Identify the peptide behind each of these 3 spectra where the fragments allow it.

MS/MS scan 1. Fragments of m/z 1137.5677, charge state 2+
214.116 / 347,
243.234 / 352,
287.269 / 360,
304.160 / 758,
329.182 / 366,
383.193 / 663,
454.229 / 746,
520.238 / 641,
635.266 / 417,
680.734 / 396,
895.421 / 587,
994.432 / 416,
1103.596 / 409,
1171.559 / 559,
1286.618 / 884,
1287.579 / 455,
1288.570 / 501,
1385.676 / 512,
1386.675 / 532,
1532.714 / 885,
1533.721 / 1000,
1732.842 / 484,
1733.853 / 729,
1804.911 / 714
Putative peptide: QSLAAASLFVDYIFLDTDER
Confidence in the match: 90%
Calculated mass: 2273.1216 Da; Cleavages seen: 9 of 19; Order not fixed by the main ion series: Q1-L3, S7-L8, V10-D11, Y12-I13, F14-L15, T17-D18, E19-R20
Ion assignments: y2 304.16; b3 329.18; b4-NH3 383.19; b5-NH3 454.23; y4 520.24; y5 635.27; y7 895.42; y9 1171.56; y11 1385.68; y11 iso1 1386.68; y12 1532.71; y12 iso1 1533.72; y14 1732.84; y14 iso1 1733.85

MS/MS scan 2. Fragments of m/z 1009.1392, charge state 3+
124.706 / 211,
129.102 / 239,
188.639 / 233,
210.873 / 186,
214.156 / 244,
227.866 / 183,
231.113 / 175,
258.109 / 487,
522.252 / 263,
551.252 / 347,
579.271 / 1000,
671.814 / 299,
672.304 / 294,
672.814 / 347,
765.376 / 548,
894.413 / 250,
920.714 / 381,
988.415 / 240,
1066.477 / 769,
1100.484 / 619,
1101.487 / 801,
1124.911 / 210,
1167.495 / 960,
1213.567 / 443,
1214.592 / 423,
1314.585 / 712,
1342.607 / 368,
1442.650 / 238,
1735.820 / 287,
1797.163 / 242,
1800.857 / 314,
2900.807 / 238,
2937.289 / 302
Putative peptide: M[+15.9949]AQNPHEYLIEQLQFTGDESVGSSSNK
Confidence in the match: 80%
Other contenders: another sequence or form 20%
Ion assignments: y1-H2O 129.10; internal EQ 258.11; y5 522.25; y6 579.27; b11²⁺ 671.81; y8 765.38; y9 894.41; y11 1066.48; b9 1100.48; b9 iso1 1101.49; y12 1167.50; b10 1213.57; y13 1314.59; b11 1342.61; y14 1442.65

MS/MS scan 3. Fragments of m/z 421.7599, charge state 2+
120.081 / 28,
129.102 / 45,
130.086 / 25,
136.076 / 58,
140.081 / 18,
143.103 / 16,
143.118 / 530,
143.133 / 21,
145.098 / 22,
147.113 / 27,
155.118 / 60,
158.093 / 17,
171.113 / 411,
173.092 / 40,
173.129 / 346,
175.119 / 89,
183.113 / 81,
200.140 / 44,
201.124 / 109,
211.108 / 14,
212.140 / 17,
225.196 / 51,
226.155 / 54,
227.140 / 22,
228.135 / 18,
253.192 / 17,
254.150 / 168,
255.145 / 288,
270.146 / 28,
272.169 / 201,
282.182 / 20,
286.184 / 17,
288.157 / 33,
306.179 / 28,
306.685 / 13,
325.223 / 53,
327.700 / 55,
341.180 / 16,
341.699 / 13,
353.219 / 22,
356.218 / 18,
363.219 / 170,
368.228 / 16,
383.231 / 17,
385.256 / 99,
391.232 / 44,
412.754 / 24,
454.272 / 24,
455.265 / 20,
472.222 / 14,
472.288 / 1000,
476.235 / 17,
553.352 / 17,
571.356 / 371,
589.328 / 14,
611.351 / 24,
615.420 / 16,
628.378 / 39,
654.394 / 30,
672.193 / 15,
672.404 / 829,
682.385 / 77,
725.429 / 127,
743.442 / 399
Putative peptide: VATVSLPR
Confidence in the match: 99%
Calculated mass: 841.5022 Da; Cleavages seen: 7 of 7; Order not fixed by the main ion series: none
Ion assignments: a2 143.12; internal AT-CO 145.10; y1-NH3 158.09; b2 171.11; internal AT 173.09; internal TV-CO 173.13; y1 175.12; internal TV-H2O 183.11; internal TV 201.12; y4-NH3²⁺ 228.14; b3-H2O 254.15; y2-NH3 255.15; internal TVS-H2O 270.15; y2 272.17; y5²⁺ 286.18; internal TVS 288.16; y6-H2O²⁺ 327.70; b4-H2O 353.22; y7-H2O²⁺ 363.22; y3-NH3 368.23; y3 385.26; prec-H2O²⁺ 412.75; y4-NH3 455.27; y4 472.29; y5-H2O 553.35; y6-H2O 654.39; y6 672.40; y7-H2O 725.43; y7 743.44

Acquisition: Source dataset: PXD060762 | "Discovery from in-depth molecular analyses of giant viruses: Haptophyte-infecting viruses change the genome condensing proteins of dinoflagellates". Sample species: Prymnesium kappa virus. Conditions of this sample: strain: RF02; material: purified virions. Digestion was done with trypsin. Spectra from Orbitrap Exploris 240, fragmentation method HCD.